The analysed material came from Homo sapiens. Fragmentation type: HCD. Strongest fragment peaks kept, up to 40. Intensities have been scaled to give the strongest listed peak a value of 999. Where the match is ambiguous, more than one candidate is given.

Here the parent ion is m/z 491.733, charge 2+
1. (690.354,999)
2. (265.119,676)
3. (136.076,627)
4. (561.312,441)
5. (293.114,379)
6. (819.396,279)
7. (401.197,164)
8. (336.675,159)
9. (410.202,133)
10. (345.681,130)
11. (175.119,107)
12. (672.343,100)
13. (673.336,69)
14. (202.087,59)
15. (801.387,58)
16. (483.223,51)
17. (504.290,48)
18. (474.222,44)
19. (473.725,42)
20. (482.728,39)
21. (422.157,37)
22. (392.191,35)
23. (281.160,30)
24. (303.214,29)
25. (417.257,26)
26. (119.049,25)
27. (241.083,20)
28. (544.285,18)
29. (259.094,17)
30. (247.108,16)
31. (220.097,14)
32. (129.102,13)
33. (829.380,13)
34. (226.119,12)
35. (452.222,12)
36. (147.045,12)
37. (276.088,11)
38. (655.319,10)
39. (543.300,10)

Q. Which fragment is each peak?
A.
* 175.119 = y1 +R
* 303.214 = y2 +K
* 417.257 = y3 +N
* 504.290 = y4 +S
* 561.312 = y5 +G
* 281.160 = y5(2+)
* 690.354 = y6 +E
* 345.681 = y6(2+)
* 819.396 = y7 +E
* 410.202 = y7(2+)
* 293.114 = b2 +YE
* 422.157 = b3 +E
* 543.300 = y5-H2O
* 544.285 = y5-NH3
* 672.343 = y6-H2O
* 336.675 = y6-H2O(2+)
* 801.387 = y7-H2O
* 401.197 = y7-H2O(2+)
* 265.119 = a2
* 482.728 = prec-H2O(2+)
* 483.223 = prec-NH3(2+)
* 241.083 = internal EE-H2O
* 259.094 = internal EE
* 136.076 = Imm-Y

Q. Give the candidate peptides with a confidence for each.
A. YEEGSNKR, probability 0.99